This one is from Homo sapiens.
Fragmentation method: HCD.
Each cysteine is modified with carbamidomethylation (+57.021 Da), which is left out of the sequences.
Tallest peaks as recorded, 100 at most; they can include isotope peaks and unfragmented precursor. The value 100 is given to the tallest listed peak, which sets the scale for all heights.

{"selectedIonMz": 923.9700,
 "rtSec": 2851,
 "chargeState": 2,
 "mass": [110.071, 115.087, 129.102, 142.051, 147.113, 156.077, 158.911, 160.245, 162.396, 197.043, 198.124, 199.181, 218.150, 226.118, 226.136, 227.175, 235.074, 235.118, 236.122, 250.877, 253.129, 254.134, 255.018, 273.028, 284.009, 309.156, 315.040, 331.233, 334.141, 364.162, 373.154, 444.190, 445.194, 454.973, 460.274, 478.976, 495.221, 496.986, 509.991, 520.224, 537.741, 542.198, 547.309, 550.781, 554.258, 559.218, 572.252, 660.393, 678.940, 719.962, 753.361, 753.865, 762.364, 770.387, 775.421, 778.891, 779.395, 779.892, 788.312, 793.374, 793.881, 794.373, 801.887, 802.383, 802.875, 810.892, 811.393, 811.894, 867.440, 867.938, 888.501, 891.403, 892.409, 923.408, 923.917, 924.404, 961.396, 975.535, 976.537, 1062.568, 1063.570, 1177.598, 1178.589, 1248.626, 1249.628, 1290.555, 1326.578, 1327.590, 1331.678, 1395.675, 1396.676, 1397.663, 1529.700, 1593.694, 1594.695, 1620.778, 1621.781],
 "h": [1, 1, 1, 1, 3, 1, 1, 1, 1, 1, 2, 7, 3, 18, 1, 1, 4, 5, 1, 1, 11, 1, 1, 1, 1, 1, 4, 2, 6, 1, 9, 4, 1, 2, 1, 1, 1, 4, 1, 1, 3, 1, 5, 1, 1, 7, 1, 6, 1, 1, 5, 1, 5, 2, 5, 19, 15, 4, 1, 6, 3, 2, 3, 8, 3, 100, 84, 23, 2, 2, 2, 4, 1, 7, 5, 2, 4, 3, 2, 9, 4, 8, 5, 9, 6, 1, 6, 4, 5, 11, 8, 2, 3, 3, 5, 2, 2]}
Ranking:
1) IIPQM[+15.9949]ADSSLDLSELAK (confidence 90%)
Modified residues: oxidation on M5
Explained intensity: 75%
Cleavages seen: 16 of 16
Protein: ARF GTPase-activating protein GIT2 (GIT2, Q14161)
Location: 248-264
Taxon: Homo sapiens
Neutral mass: 1845.925 Da
Fragment assignments:
ion	m/z
y1-H2O	129.102
y1	147.113
internal PQ-CO	198.124
a2	199.181
y2	218.150
internal PQ	226.118
b2	227.175
y3	331.233
internal PQM[+15.9949]	373.154
internal PQM[+15.9949]A	444.190
internal DLSE	445.194
y4	460.274
y5	547.309
internal PQM[+15.9949]AD	559.218
y6	660.393
y14-H2O++	753.361
y14-H2O++ isotope	753.865
y14++	762.364
y7	775.421
y15-CH4SO++	778.891
y15-CH4SO++ isotope	779.395
y15-CH4SO++ 2nd isotope	779.892
y15-H2O++	801.887
y15-NH3++	802.383
y15++	810.892
y15++ isotope	811.393
y15++ 2nd isotope	811.894
y16++	867.440
y16++ isotope	867.938
y8	888.501
y9	975.535
y9 isotope	976.537
y10	1062.568
y10 isotope	1063.570
y11	1177.598
y12	1248.626
y12 isotope	1249.628
y13	1395.675
y13 isotope	1396.676
y15	1620.778
y15 isotope	1621.781